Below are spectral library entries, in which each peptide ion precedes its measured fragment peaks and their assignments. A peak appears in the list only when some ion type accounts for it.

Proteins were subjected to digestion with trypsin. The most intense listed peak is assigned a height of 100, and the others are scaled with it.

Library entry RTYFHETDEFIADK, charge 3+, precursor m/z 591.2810
102.055 : 6 E immonium
110.071 : 54 H immonium
120.081 : 18 F immonium
129.101 : 23 y1-18
130.085 : 14 y1-17
136.075 : 3 Y immonium
147.113 : 22 y1
217.082 : 2 internal-TD
262.138 : 22 y2
267.109 : 2 internal-HE
277.118 : 2 internal-EF
300.157 : 2 internal-IAD
315.168 : 1 y3-18
333.174 : 20 y3
346.124 : 5 internal-ETD
421.218 : 8 b3
446.267 : 6 y4
493.194 : 5 internal-TDEF
568.288 : 61 b4
593.326 : 4 y5
677.352 : 11 a5
705.348 : 52 b5
722.376 : 7 y6
806.395 : 7 a6
834.390 : 29 b6
837.401 : 10 y7
917.423 : 4 b7-18
935.440 : 11 b7
938.446 : 21 y8
1032.455 : 9 b8-18
1050.462 : 40 b8
1067.493 : 13 y9
1151.513 : 17 a9
1161.498 : 13 b9-18
1179.509 : 100 b9
1204.544 : 6 y10
1298.579 : 23 a10
1308.566 : 13 b10-18
1326.576 : 44 b10
1439.664 : 4 b11
1771.819 : 34 p
Chance of being right: 99%

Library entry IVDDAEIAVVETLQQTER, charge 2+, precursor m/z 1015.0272
213.159 : 9 b2
302.097 : 7 internal-DDA
316.113 : 6 internal-DAE
405.210 : 6 y3
429.198 : 5 internal-DAEI
431.141 : 17 internal-DDAE
443.214 : 7 b4
514.250 : 8 b5
533.272 : 7 y4
625.285 : 6 b6-18
643.294 : 25 b6
661.326 : 13 y5
756.376 : 9 b7
774.408 : 11 y6
827.412 : 11 b8
875.458 : 27 y7
926.475 : 7 b9
1004.500 : 49 y8
1103.568 : 79 y9
1202.637 : 65 y10
1273.674 : 100 y11
1386.758 : 41 y12
1515.797 : 16 y13
Chance of being right: 99%